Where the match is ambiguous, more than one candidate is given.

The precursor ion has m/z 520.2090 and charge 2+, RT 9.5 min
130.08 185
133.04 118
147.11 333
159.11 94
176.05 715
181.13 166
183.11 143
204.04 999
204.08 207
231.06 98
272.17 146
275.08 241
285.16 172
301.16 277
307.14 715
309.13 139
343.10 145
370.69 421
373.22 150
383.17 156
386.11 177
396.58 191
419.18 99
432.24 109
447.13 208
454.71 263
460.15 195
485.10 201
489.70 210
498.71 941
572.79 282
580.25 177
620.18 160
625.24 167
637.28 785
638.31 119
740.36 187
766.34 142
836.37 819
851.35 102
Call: [+43.0058]-C[+57.0215]AQGC[+57.0215]IC[+57.0215]K, probability 90%
Modifications: carbamylation on the N-terminus, carbamidomethylation on C1, carbamidomethylation on C5 and carbamidomethylation on C7; Formula: C38H66N14O14S3; Error: -1.0 ppm; Share of listed intensity explained: 52%; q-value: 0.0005
Peak labels:
b1	204.04
y7	836.37
y5	637.28
y2	307.14
a1	176.05
y1	147.11
b2	275.08
b4	460.15
y1-NH3	130.08
b3-NH3	386.11
y4	580.25
b5	620.18
y6^2	383.17
imm. C(cam)	133.04

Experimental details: Material from Homo sapiens was analysed. Experimental condition: strain: HepaRG; material: differentiated HepaRG cells; genotype: vector control. The peptides result from digestion with trypsin. Spectrometer: 6550 iFunnel Q-TOF LC/MS.